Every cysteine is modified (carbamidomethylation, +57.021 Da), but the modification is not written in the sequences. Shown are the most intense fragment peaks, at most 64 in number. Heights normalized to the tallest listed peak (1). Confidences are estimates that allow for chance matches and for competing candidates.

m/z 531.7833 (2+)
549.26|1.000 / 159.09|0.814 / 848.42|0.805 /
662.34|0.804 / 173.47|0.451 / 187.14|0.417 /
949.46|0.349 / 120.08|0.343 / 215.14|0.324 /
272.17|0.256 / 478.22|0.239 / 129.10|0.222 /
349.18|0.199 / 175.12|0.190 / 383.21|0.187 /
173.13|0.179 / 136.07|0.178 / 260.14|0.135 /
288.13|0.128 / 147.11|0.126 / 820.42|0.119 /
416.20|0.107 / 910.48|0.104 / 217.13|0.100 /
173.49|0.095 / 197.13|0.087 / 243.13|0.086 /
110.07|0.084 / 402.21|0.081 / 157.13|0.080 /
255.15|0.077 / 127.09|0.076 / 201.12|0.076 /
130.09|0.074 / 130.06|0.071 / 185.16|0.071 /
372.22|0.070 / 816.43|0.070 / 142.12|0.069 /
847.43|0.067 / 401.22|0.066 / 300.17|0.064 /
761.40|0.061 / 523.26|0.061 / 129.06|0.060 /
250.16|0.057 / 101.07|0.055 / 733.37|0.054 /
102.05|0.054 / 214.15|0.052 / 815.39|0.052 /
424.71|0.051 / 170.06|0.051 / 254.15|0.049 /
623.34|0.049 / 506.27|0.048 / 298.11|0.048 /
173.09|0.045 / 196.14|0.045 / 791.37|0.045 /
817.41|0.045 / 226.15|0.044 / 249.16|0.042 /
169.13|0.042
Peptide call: ITWLAESSR
Confidence: very high
PTMs: none
Molecular formula: C47H75N13O15
Calculated mass: 1061.5506 Da
Precursor mass error: +1.4 ppm
Share of listed intensity explained: 62%
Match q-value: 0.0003
Order not fixed by the main ion series: none
Labelled peaks:
immonium E	102.05
immonium W	159.09
y1	175.12
a2	187.14
b2-H2O	197.13
b2	215.14
int(TW-CO)	260.14
int(WL-CO)	272.17
int(TW)	288.13
int(WL)	300.17
y3	349.18
b3-H2O	383.21
b3	401.22
y7-NH3++	416.20
y7++	424.71
y4	478.22
precursor-NH3++	523.26
y5	549.26
y6	662.34
y7	848.42
y8	949.46

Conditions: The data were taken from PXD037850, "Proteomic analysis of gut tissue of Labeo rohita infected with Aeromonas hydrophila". organism=Labeo rohita. SDS lysis, FASP trypsin digestion, C18 tip cleanup; 1 ug peptides on Easy-nLC 1200 with Orbitrap Fusion, 120 min gradient, DDA, label-free quantification. Experimental condition: material: intestine tissue; treatment: vehicle (PBS injection); time: 48 hours post infection. Proteins were digested with trypsin. The instrument was Orbitrap Fusion, and the fragmentation method was HCD.